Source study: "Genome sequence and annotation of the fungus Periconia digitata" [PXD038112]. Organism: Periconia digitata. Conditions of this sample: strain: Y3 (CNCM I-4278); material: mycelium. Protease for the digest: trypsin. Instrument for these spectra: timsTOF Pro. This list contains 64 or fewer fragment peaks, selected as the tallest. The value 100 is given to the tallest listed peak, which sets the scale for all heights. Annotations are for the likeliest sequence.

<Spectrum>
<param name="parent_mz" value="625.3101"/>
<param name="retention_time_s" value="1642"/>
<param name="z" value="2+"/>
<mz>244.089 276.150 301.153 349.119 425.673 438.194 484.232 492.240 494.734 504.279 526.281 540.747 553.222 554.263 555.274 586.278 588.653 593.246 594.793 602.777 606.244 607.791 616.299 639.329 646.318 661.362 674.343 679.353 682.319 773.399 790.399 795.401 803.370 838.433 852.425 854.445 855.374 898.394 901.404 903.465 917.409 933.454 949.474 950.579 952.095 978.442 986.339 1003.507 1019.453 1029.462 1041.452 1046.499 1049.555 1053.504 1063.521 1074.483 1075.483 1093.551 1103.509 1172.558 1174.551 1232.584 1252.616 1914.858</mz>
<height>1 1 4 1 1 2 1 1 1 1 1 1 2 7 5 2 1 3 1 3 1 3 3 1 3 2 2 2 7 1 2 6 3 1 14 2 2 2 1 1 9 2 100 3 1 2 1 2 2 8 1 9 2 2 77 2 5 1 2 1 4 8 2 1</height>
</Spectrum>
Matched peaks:
y2 276.15
b3 301.15
b5-NH3 438.19
y4 554.26
precursor-H2O++ 616.30
y5 682.32
y6 795.40
y7 852.43
y8 949.47
y9-NH3 1046.50
y9 1063.52
b10 1103.51
Call: SVNPGIQMFEK, 99%
Modifications: none
Calculated mass: 1248.6173 Da
Cleavages seen: 8 of 10